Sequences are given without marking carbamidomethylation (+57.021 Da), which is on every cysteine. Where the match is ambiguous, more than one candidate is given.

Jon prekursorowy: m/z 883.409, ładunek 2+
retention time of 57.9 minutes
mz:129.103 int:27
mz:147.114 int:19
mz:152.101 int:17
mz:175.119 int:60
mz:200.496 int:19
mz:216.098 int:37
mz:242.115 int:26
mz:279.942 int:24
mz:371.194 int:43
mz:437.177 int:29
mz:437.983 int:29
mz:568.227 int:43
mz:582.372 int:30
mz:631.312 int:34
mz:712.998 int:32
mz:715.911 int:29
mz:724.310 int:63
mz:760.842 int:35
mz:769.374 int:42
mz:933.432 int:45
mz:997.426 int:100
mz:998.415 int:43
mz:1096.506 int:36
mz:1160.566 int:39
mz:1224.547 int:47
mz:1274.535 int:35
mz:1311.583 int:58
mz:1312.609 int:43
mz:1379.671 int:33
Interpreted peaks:
175.119,y1 +R
437.177,y3 +M(ox)D
568.227,y4 +M
724.310,y6 +GV
997.426,y8 +LC
1096.506,y9 +V
1224.547,y10 +Q
1311.583,y11 +S
769.374,b8
933.432,y8-CH4SO
1312.609,b13-NH3
216.098,QS internal
Best candidate: TAGPQSQVLCGVMM(ox)DR
P(correct): 85%
Also possible: TAGPQSQVLCGVM(ox)MDR (prob. 15%)
Bond coverage: 8 of 15
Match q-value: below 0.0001
From protein: Alpha-adducin (Add1, Q9QYC0)
Taxon: Mus musculus
Observed mass: 1764.803 Da

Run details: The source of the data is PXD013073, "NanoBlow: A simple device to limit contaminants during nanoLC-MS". The sample was obtained from Mus musculus. The sample: material: brain tryptic digest; dose: 100 ng peptide injected. The enzyme used for digestion was trypsin. Fragment spectra were generated by HCD and measured on Q Exactive.